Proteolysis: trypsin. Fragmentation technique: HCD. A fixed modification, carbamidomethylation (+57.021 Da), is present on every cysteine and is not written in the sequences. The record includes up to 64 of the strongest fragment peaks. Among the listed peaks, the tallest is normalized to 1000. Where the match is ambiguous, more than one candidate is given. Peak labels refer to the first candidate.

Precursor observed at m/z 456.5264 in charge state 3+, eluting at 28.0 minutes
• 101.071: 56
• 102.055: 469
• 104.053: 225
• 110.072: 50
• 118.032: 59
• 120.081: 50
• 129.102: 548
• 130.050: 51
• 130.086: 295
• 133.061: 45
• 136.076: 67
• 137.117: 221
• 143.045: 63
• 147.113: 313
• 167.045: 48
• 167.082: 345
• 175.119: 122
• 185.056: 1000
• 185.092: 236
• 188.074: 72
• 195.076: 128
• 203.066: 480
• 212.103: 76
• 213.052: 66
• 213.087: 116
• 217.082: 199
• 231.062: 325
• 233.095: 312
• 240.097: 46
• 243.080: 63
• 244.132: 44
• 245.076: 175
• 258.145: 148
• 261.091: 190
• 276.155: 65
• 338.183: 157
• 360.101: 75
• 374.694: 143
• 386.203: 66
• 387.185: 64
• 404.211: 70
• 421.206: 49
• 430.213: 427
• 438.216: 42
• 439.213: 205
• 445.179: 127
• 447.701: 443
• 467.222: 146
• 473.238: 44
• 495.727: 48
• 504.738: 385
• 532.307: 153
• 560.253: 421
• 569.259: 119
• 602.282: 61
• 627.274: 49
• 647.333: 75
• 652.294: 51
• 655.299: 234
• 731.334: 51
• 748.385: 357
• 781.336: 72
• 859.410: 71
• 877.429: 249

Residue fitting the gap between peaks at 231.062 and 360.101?
The distance between the peaks is 129.039, which fits the residue mass of glutamate (E), 129.043.

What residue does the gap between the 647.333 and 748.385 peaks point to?
Here the gap is 101.052, a match for threonine (T) with its residue mass of 101.048.

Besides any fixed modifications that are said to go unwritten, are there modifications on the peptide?
No modification to report.

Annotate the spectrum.
- 129.102: y1-H2O
- 203.066: a2
- 102.055: imm. E
- 430.213: y7-H2O++
- 560.253: y9-H2O++
- 504.738: y8++
- 748.385: y6
- 231.062: b2
- 147.113: y1
- 233.095: EM-CO internal
- 130.086: y1-NH3
- 877.429: y7
- 104.053: imm. M
- 439.213: y7++
- 217.082: TD internal
- 261.091: EM internal
- 245.076: DE internal
- 532.307: y4
- 258.145: y2-H2O
- 374.694: y6++
- 569.259: y9++
- 360.101: b3
- 647.333: y5
- 859.410: y7-H2O
- 404.211: y3
- 386.203: y3-H2O
- 213.052: b2-H2O
- 276.155: y2
- 387.185: y3-NH3
- 243.080: EM-H2O internal
- 101.071: imm. Q
- 495.727: y8-H2O++
- 473.238: TDKQ internal

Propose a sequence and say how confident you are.
DDEMETDKQEK - confident

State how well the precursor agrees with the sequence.
That is an error of +1.1 ppm, since the calculated m/z is 456.5259.

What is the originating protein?
Proteasome activator complex subunit 2 (PSME2, Q9UL46), residues 75 to 85.